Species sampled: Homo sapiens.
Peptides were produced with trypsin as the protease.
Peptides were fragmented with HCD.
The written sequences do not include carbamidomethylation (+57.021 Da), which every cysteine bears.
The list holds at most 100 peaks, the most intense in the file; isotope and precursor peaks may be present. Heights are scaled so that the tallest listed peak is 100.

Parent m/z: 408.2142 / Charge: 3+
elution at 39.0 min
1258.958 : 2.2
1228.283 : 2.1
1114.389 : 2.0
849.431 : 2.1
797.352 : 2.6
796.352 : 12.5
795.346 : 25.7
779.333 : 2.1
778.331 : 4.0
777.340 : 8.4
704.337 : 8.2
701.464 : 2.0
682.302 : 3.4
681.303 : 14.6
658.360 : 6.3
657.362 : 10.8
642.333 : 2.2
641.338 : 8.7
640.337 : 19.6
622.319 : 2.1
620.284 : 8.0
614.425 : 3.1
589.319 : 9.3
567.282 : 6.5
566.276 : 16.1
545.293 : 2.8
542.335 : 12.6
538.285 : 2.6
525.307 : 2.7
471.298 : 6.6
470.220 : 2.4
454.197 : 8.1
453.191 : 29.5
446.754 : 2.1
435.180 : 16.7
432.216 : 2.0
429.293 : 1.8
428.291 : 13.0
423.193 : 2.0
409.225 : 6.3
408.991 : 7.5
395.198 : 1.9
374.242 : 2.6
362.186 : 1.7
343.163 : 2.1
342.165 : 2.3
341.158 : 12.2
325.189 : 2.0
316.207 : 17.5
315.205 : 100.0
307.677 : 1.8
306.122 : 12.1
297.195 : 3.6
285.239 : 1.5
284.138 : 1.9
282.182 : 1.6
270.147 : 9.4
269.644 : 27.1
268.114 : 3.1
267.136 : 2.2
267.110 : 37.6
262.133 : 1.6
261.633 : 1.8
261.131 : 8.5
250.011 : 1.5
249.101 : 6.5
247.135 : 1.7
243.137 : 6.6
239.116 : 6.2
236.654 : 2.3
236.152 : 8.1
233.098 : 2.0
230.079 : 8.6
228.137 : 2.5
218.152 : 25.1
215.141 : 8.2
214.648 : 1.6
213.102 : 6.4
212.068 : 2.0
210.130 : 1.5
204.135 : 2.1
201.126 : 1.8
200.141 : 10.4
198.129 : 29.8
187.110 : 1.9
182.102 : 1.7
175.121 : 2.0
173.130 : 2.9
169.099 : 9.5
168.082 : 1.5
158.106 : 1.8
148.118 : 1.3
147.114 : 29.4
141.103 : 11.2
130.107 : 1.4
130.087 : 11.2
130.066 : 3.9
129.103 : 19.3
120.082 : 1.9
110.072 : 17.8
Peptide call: HEWLN[Deamidated]NLPAK
Estimated confidence: confident, 99%
Modifications: deamidation on N5; Precursor error: +5.3 ppm; Intensity explained: 70%; Bond coverage: 8 of 9; Protein: Myosin light chain kinase 3 (MYLK3, Q32MK0); Position in protein: 767-776; Organism: Homo sapiens
Peak identities: 315.205 = y3, 267.110 = b2, 453.191 = b3, 147.114 = y1, 795.346 = b6, 218.152 = y2, 640.337 = y6-17, 129.103 = y1-18, 110.072 = imm. H, 316.207 = y3+i, 435.180 = b3-18, 566.276 = b4, 681.303 = b5, 428.291 = y4, 542.335 = y5, 796.352 = b6+i, 341.158 = b5^2, 130.087 = y1-17, 141.103 = internal-PA-28, 657.362 = y6, 200.141 = y2-18, 169.099 = internal-PA, 641.338 = y6-17+i, 230.079 = internal-N[Deamidated]N, 777.340 = b6-18, 454.197 = b3+i, 249.101 = b2-18, 567.282 = b4+i, 658.360 = y6+i, 239.116 = a2, 297.195 = y3-18, 682.302 = b5+i, 268.114 = b2+i, 525.307 = y5-17, 797.352 = b6+2i, 538.285 = a4, 228.137 = internal-NL, 343.163 = internal-LN[Deamidated]N, 325.189 = internal-NLP, 429.293 = y4+i, 158.106 = y3^2, 201.126 = y2-17, 214.648 = y4^2, 282.182 = internal-LPA, 130.107 = y1-18+i, 148.118 = y1+i